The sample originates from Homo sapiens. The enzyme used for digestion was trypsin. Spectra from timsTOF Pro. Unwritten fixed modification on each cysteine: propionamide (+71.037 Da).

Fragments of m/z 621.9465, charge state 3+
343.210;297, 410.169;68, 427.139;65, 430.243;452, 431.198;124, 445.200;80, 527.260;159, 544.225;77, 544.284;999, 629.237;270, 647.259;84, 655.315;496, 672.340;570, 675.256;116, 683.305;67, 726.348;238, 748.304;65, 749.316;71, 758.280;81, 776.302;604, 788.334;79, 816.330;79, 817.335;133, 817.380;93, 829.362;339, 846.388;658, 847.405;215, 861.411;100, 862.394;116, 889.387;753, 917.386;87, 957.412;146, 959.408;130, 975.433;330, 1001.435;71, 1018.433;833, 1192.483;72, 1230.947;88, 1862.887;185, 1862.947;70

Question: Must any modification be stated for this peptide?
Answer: The answer is no.

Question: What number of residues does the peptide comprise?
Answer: Number of residues: 15.

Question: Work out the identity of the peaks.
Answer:
343.210 y3
430.243 y4
544.284 y5
672.340 y6
846.388 y7
975.433 y8
629.237 b5
776.302 b6
889.387 b7
445.200 b7++
1018.433 b8
1192.483 b9
527.260 y5-NH3
655.315 y6-NH3
829.362 y7-NH3
957.412 y8-H2O
427.139 int CHD

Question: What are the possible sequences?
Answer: TTCHDFLECQNSPAR, probability 99%

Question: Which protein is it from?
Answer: Fibulin-2 (FBLN2, P98095), residues 1071 to 1085.

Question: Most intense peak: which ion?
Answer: The signal at m/z 544.284 is annotated y5: the last 5 residues (NSPAR), charge 1+.

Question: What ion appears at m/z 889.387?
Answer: m/z: 889.387 | Ion: b7 | Description: the first 7 residues (TTCHDFL), charge 1+

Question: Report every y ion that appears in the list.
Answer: y3, y4, y5, y6, y7 and y8.